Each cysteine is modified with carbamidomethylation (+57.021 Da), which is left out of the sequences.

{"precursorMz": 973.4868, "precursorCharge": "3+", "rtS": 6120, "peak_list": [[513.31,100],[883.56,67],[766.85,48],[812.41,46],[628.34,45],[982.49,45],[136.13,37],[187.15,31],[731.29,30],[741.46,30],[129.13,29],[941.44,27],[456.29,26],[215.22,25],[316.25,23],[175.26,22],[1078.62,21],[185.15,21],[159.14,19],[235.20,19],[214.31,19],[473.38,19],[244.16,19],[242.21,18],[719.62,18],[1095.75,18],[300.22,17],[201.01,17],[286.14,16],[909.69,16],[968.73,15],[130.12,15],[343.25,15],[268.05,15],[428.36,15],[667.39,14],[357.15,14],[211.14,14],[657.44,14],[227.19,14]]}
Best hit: M(ox)SVAQTAHSQFEQAYQLVAAIN(deam)GPLAR, probability 0.98
Modified residues: oxidation on M1 and deamidation on N22
Precursor mass error: -0.2 ppm
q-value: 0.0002
Measured neutral mass: 2917.439 Da
Fragment assignments: 136.13 is immonium Y, 175.26 is y_1, 235.20 is b_2, 316.25 is b_3-H2O, 456.29 is y_4, 513.31 is y_5, 628.34 is y_6, 667.39 is b_12++, 731.29 is b_13++, 741.46 is y_7, 766.85 is b_14++, 812.41 is y_8, 883.56 is y_9, 982.49 is y_10, 1078.62 is y_11-NH3, 1095.75 is y_11

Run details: The enzyme used for digestion was trypsin. Acquisition was done on Orbitrap Fusion Lumos. Fragment m/z values are accurate only to about 0.5.